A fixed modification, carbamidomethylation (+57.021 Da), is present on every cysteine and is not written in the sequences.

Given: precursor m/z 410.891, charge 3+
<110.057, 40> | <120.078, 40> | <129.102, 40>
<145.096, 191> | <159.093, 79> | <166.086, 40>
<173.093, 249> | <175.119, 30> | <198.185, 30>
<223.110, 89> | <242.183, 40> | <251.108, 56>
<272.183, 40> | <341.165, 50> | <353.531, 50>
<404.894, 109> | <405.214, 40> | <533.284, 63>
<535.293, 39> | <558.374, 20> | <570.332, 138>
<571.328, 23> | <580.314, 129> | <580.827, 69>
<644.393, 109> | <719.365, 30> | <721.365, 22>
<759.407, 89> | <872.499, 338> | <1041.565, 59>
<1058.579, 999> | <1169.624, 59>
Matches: {"ATWIDALRER": "99%"}
Modified residues: none | Calculated mass: 1229.6517 Da | Bonds covered: 6 of 9 | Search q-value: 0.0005 | Residues whose order the peaks leave open: A6-E9
Explained peaks: a(2) (145.10) | immonium W (159.09) | b(2) (173.09) | y(1) (175.12) | b(3)-H2O (341.17) | y(8) 3+ (353.53) | p-H2O 3+ (404.89) | p-NH3 3+ (405.21) | y(9) 2+ (580.31) | y(5) (644.39) | y(6) (759.41) | y(7) (872.50) | y(8) (1058.58)

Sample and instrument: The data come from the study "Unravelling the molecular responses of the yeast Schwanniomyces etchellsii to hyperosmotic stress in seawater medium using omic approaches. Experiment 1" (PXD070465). Experimental condition: organism: Schwanniomyces etchellsii; strain: CECT 11406; material: yeast cells. Digested with trypsin. Analysis was carried out on TripleTOF 6600+.